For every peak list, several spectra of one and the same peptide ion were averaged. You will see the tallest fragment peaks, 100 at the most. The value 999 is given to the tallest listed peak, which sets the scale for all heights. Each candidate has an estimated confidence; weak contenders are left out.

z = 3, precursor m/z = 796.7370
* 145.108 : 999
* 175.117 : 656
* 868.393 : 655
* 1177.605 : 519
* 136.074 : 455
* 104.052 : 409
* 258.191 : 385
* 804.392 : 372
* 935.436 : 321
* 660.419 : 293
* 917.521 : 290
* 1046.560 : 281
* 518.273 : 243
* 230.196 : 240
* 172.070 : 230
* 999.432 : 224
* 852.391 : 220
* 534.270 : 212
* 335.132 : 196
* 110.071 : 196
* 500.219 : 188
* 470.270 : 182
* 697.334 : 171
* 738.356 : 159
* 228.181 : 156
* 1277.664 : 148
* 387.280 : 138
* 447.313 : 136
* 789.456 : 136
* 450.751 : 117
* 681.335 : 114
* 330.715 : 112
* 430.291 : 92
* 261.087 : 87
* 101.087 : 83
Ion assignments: Imm-M at 104.05, Imm-Y at 136.07, whole tag at 145.11, internal-GN at 172.07, y(1) at 175.12, a(1) at 230.20, b(1) at 258.19, internal-ME at 261.09, y(4)++ at 330.72, internal-YGN at 335.13, y(2) at 447.31, y(6)-NH3++ at 450.75, b(3) at 518.27, y(4) at 660.42, b(4) at 681.34, b(5) at 738.36, y(5) at 789.46, b(6) at 852.39, y(6) at 917.52, b(7)-CH4SO at 935.44, b(7) at 999.43, y(7) at 1046.56, y(8) at 1177.61
Best candidate: [iTRAQ4plex]-LMEYGNM[Oxidation]LVMEQENVK[iTRAQ4plex]R
ID confidence: 0.85
Runners-up: [iTRAQ4plex]-LM[Oxidation]EYGNMLVMEQENVK[iTRAQ4plex]R (prob. 0.15)
These differ only in where the modification sits.
Calculated monoisotopic mass: 2387.1891 Da
Taxon: Arabidopsis thaliana
Order taken from the database: M2-E3, L8-V9, N14-V15

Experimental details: Taxonomy: Arabidopsis thaliana. The fragments were produced by HCD.